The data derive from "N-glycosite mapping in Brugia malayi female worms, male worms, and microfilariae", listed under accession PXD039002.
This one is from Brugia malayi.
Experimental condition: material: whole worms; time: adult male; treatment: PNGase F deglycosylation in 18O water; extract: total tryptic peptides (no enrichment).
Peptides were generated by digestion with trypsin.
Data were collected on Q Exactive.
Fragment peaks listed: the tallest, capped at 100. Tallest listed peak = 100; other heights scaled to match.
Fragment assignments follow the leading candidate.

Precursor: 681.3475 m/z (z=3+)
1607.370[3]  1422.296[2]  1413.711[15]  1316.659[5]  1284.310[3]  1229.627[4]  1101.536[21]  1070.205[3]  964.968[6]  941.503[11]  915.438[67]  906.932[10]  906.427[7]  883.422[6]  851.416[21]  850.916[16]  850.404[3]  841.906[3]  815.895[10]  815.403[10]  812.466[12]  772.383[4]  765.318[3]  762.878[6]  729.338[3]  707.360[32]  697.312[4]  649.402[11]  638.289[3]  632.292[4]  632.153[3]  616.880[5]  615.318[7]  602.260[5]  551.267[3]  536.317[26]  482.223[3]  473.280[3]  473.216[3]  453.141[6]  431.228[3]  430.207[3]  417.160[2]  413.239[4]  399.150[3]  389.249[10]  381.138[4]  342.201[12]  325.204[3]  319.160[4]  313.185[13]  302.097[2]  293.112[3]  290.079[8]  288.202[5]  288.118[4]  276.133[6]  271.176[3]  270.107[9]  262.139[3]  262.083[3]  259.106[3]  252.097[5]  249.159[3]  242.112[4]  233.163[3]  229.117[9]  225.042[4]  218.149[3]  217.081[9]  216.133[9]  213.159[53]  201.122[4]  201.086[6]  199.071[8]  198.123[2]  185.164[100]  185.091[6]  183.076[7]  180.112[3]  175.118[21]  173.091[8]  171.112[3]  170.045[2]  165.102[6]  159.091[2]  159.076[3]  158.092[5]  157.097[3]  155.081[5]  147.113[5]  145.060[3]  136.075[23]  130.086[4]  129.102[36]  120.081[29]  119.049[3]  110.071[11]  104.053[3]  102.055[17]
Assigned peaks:
ion	m/z
imm E	102.055
imm F	120.081
imm Y	136.075
internal-PS-CO	157.097
y1-NH3+	158.092
internal-AS	159.076
internal-EA-CO	173.091
y1+	175.118
internal-EA-H2O	183.076
internal-PS	185.091
a2+	185.164
internal-SK-H2O	198.123
internal-SE-H2O	199.071
internal-EA	201.086
internal-VE-CO	201.122
b2+	213.159
internal-SK	216.133
internal-SE	217.081
internal-VE	229.117
internal-C(+57.02)E-CO	262.083
internal-EAS-H2O	270.107
y2-NH3+	271.176
internal-EAS	288.118
y2+	288.202
internal-C(+57.02)E	290.079
internal-EY	293.112
internal-PSK	313.185
y5++	325.204
b3+	342.201
y3+	389.249
b4+	413.239
internal-EASE	417.160
internal-C(+57.02)EY	453.141
internal-PSKC(+57.02)	473.216
y4+	536.317
b10++	551.267
internal-PSKC(+57.02)E	602.260
y9++	615.318
y5+	649.402
b12++	697.312
y11++	707.360
y12-H2O++	762.878
internal-PSKC(+57.02)EY	765.318
y6+	812.466
y13++	815.403
y14-H2O++	841.906
y14++	850.916
y14++ iso1	851.416
y15-H2O++	906.427
y15-NH3++	906.932
y15++	915.438
y16++	964.968
y9+	1229.627
y10+	1316.659
y11+	1413.711
Candidate: LVEASEPSKC(+57.02)EYIFTLR, very high, 99%
Formula: C91H144N22O29S; Calculated monoisotopic mass: 2041.0190 Da; Precursor mass error: +0.8 ppm; Cleavages seen: 14 of 16; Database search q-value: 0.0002; Protein match: Glucosidase 2 subunit beta (Bm7665, A0A0H5SMP7); Species: Brugia malayi; Measured neutral mass: 2041.021 Da; Order not fixed by the main ion series: S5-E6, K9-C10